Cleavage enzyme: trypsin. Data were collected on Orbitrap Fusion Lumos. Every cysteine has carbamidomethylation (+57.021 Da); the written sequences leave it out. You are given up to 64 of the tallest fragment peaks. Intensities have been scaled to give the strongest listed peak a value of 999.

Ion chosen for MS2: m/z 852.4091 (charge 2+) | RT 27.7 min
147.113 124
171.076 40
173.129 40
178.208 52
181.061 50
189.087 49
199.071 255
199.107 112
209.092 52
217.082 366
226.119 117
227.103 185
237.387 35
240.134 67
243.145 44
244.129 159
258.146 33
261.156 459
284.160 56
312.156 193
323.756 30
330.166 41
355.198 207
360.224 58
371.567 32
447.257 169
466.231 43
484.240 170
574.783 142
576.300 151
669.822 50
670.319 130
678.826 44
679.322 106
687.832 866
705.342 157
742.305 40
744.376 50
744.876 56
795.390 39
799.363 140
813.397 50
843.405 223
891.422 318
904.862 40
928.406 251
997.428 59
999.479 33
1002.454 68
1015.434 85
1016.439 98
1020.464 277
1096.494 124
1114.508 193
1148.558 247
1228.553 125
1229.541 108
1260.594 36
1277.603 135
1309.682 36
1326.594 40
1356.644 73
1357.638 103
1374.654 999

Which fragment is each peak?
147.113 y1, 261.156 y2, 360.224 y3, 447.257 y4, 576.300 y5, 705.342 y6, 891.422 y7, 1020.464 y8, 1148.558 y9, 574.783 y9^2, 1277.603 y10, 1374.654 y11, 687.832 y11^2, 744.376 y12^2, 217.082 b2, 330.166 b3, 813.397 b7, 999.479 b8, 243.145 y2-H2O, 244.129 y2-NH3, 1002.454 y8-H2O, 1356.644 y11-H2O, 1357.638 y11-NH3, 678.826 y11-H2O^2, 679.322 y11-NH3^2, 199.071 b2-H2O, 312.156 b3-H2O, 795.390 b7-H2O, 1326.594 b11-H2O, 189.087 a2, 843.405 precursor-H2O^2, 199.107 PE-CO internal, 209.092 PE-H2O internal, 227.103 PE internal, 240.134 EK-H2O internal, 258.146 EK internal, 355.198 PEK internal, 484.240 PEKE internal, 670.319 PEKEW internal, 799.363 PEKEWE internal, 744.876 y12^2 M+1

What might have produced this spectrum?
  ESIPEKEWEESVNK: 0.99